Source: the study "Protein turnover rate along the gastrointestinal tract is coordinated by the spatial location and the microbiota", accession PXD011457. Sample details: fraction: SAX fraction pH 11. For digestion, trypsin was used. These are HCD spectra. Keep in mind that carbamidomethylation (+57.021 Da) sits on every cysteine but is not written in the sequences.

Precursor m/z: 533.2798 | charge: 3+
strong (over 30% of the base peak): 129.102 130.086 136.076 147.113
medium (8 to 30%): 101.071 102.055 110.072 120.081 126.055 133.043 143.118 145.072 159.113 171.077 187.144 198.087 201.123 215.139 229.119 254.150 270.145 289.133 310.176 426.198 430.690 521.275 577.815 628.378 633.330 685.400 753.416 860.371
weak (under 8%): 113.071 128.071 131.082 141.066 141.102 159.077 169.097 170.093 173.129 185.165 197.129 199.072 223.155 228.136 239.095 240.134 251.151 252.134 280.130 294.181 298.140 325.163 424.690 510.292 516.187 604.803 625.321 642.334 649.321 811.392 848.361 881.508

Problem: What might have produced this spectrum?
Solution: {"QSVELCKKDSLYK": 0.99}

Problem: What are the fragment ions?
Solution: y1 at 147.113, y2 at 310.176, y4 at 510.292, y5 at 625.321, y6 at 753.416, y7 at 881.508, y8++ at 521.275, y9++ at 577.815, y10++ at 642.334, y1-H2O at 129.102, y1-NH3 at 130.086, y10-H2O++ at 633.330, b2-H2O at 198.087, b2-NH3 at 199.072, b3-NH3 at 298.140, b4-H2O at 426.198, a1 at 101.071, imm(E) at 102.055, imm(C(cam)) at 133.043, imm(Y) at 136.076